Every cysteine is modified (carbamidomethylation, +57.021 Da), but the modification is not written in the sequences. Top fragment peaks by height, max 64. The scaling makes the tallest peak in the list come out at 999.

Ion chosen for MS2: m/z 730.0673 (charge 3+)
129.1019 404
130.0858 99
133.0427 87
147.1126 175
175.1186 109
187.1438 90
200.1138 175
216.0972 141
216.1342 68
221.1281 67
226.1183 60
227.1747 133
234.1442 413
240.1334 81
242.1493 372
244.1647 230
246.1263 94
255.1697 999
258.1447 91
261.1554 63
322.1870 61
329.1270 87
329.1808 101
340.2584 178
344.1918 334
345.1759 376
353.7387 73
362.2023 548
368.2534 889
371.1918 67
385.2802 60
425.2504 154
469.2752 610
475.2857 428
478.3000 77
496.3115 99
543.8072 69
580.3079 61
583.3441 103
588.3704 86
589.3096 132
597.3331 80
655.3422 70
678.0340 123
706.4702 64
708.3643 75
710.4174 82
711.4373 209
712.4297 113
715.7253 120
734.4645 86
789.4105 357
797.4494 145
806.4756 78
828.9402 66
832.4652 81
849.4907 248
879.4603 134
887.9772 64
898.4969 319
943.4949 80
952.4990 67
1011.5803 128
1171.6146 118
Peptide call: (carb)-RPKPLVDPACITSIQPGAPK 99%
Mass error: -1.5 ppm
Intensity explained: 33%
Bonds covered: 12 of 19
Protein match: Serine/threonine-protein kinase PAK 4 (PAK4, O96013)
Residues: 49-68
Residues the ladder does not order: P2-V6, P8-A9, P16-A18
Identified fragments: 469.2752 (y5), 129.1019 (y1-H2O), 898.4969 (y9), 849.4907 (b7), 244.1647 (y2), 200.1138 (b1), 147.1126 (y1), 425.2504 (b7^2+), 797.4494 (y8), 589.3096 (b10^2+), 1011.5803 (y10), 1171.6146 (y11), 329.1808 (internal-SIQ), 130.0858 (y1-NH3), 133.0427 (immonium C(cam)), 329.1270 (internal-PAC), 734.4645 (b6), 710.4174 (y7), 832.4652 (b7-NH3), 597.3331 (y6), 706.4702 (a6), 580.3079 (y6-NH3), 226.1183 (internal-PGA)

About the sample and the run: This one is from Homo sapiens. Sample details: clinical group: histologically normal; time: fetal; material: testis; extract: basic reversed-phase peptide fractionation; method: basic reversed-phase fractionation, LTQ Orbitrap Elite; fraction: 26. Proteins were cut into peptides with trypsin. MS/MS fragmentation: HCD.